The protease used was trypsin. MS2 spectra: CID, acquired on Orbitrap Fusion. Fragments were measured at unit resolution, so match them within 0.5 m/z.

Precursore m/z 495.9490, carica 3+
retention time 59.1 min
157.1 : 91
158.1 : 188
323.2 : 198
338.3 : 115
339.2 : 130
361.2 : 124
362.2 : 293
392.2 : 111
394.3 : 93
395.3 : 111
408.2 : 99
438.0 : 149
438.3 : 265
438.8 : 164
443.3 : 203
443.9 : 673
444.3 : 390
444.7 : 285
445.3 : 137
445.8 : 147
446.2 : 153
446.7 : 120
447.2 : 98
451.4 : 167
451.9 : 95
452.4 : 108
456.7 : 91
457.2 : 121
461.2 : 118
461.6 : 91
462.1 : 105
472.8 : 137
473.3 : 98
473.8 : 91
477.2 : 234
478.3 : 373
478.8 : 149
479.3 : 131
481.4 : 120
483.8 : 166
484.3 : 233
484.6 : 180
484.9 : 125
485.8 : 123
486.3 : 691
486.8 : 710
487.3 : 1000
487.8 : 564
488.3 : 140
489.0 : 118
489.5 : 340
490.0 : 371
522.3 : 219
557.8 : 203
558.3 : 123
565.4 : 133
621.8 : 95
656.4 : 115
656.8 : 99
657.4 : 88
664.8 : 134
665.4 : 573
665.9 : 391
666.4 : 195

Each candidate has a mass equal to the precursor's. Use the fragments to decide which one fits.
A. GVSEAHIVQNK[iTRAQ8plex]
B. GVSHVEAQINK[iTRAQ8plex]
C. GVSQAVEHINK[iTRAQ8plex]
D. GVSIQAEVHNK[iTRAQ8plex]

C; GVSQAVEHINK[iTRAQ8plex]. Totals of matched b and y ions: 9 for A, 7 for B, 11 for C and 7 for D.

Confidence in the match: secure, 99%
Peak identities: 157.1 (b_2), 443.3 (b_5), 443.9 (y_9^3), 451.4 (y_1), 461.2 (b_9^2), 472.8 (y_5^2), 490.0 (precursor-18^3), 522.3 (y_6^2), 557.8 (y_7^2), 565.4 (y_2), 621.8 (y_8^2), 665.4 (y_9^2)